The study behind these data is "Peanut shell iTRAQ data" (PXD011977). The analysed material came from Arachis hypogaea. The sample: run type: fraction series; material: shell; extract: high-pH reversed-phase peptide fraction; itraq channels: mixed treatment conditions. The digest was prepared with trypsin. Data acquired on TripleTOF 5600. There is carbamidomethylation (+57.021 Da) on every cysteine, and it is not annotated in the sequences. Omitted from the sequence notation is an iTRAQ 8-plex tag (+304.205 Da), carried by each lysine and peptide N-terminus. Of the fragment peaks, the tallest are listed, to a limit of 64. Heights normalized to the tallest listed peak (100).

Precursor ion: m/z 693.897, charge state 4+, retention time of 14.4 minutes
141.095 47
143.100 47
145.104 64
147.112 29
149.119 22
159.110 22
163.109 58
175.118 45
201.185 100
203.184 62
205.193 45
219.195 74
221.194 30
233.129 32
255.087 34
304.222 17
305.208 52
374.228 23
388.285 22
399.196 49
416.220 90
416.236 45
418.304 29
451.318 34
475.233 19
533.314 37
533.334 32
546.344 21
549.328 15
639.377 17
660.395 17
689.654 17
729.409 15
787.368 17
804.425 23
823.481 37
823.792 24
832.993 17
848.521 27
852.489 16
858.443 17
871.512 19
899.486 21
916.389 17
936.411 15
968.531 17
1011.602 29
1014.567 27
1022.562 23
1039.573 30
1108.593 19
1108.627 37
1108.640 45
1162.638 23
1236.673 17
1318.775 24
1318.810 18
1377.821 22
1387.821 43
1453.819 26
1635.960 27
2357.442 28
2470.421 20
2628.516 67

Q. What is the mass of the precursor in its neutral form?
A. The expression (m/z − 1.00728) × 4 evaluates to 2771.559 Da.

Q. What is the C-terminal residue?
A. That is arginine (R).

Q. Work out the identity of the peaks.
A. y1+ = 175.118; y4+ = 416.220; y5+ = 848.521; y6+ = 1011.602; y7+ = 1108.640; y9+ = 1318.775; b1+ = 418.304; b2+ = 533.314; b6+ = 1022.562; b9++ = 832.993; b12+ = 2357.442; y4-NH3+ = 399.196; b4-NH3+ = 729.409; precursor-NH3++++ = 689.654

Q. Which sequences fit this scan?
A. IDRGEFKPLPYKPGSR (confident)

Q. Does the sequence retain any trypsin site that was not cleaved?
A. 1, namely after R3.

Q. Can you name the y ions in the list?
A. y1, y4, y5, y6, y7 and y9.